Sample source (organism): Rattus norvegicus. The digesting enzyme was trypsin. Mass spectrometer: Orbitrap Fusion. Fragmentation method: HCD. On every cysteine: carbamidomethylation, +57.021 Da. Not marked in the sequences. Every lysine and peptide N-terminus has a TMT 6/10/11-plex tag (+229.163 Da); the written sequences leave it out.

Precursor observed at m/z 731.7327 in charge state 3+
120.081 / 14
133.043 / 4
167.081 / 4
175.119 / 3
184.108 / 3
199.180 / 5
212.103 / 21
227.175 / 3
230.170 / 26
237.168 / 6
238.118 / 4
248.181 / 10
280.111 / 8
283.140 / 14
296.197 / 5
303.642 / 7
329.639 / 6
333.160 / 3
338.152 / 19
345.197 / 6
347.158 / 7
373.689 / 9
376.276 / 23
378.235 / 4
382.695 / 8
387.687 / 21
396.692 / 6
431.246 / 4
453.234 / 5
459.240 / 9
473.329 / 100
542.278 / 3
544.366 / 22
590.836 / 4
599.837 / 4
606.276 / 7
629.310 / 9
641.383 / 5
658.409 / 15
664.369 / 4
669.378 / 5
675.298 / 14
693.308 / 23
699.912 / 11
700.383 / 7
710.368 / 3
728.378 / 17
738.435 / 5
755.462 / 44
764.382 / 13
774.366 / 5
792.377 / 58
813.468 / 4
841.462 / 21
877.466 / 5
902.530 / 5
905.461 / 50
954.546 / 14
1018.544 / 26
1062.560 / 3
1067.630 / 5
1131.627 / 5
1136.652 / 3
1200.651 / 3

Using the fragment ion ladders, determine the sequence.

The precursor, m/z 731.7327 with charge state 3+, has neutral mass 2192.176 Da.

Series: y; read from: C-terminus; start: water plus a proton (19.018):
y1 376.276: +357.258 = K(+229.16)
y2 473.329: +97.053 = P
y3 544.366: +71.037 = A
y4 658.409: +114.043 = N
y5 755.462: +97.053 = P
y6 902.530: +147.068 = F
y7 1062.560: +160.030 = C(+57.02)
Step from the final y ion to the whole peptide (MH+): 1130.62 = a gap that this step does not resolve

b series, read from the N-terminus, starting from a proton (1.007):
b1 345.197: +344.190 = D with the terminal +229.16
b2 459.240: +114.043 = N
b3 606.276: +147.036 = M(+15.99)
b4 693.308: +87.032 = S
b5 792.377: +99.069 = V
b6 905.461: +113.084 = L/I
b7 1018.544: +113.083 = L/I
b8 1131.627: +113.083 = L/I

This spectrum was matched to DNM[+15.9949]SVILICFPNAPK, which has a computed mass of 2192.174 Da. The masses do not tell L from I, so that choice is not read from the ladders.

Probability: 99%
Peak identities:
376.276 → y1
473.329 → y2
237.168 → y2^2+
544.366 → y3
658.409 → y4
755.462 → y5
378.235 → y5^2+
902.530 → y6
1062.560 → y7
345.197 → b1
459.240 → b2
606.276 → b3
693.308 → b4
792.377 → b5
905.461 → b6
1018.544 → b7
1131.627 → b8
641.383 → y4-17
738.435 → y5-17
542.278 → b3-64
629.310 → b4-64
675.298 → b4-18
728.378 → b5-64
774.366 → b5-18
841.462 → b6-64
954.546 → b7-64
1067.630 → b8-64
431.246 → a2
764.382 → a5
877.466 → a6
184.108 → internal PN-28
199.180 → internal IL-28
212.103 → internal PN
227.175 → internal IL
283.140 → internal PNA
120.081 → immonium F
133.043 → immonium C(cam)
230.170 → intact tag